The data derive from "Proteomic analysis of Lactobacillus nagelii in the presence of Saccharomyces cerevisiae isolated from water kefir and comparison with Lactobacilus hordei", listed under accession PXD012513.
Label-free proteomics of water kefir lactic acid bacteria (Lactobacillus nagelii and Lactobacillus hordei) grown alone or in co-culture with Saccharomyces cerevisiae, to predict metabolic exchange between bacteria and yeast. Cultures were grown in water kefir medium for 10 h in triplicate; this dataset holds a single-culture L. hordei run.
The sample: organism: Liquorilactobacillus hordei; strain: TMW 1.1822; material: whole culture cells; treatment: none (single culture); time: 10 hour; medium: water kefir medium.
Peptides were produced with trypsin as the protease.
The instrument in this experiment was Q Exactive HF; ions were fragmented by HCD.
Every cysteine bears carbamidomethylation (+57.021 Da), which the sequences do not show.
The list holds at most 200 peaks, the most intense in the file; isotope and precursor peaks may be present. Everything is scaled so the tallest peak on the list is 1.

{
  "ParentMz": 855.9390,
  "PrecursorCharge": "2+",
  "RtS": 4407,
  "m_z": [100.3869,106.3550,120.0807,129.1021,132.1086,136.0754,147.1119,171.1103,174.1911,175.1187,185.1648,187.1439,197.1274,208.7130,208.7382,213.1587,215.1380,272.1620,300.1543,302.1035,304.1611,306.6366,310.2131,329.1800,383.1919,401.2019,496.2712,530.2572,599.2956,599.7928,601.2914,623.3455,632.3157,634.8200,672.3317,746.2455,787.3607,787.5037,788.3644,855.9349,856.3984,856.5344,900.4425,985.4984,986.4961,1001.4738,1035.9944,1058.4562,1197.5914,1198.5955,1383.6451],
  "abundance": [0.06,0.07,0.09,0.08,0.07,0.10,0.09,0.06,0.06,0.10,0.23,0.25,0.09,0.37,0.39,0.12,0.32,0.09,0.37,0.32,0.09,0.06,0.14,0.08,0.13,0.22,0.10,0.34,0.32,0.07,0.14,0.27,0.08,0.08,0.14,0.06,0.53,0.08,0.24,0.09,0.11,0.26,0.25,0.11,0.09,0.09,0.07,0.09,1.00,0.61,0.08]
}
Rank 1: LTLGEPDFNTPEHIK
Confidence: 0.90
Mods: none
Theoretical neutral mass: 1709.8625 Da
Precursor mass error: +0.6 ppm
Bond coverage: 6 of 14
Measured neutral mass: 1709.863 Da
Stretches of unproven order: L1-T2, G4-E5, P6-D7, F8-T10, P11-I14
Fragment matches:
- imm F, 120.0807
- y1-18, 129.1021
- y1, 147.1119
- a2, 187.1439
- b2-18, 197.1274
- b2, 215.1380
- internal LGE, 300.1543
- b3-18, 310.2131
- internal TLGE, 401.2019
- b5-18, 496.2712
- y10^2, 599.2956
- y10^2 M+1, 599.7928
- y5, 623.3455
- precursor^2, 855.9349
- y8, 985.4984
- y8 M+1, 986.4961
- y10, 1197.5914
- y10 M+1, 1198.5955
- y12, 1383.6451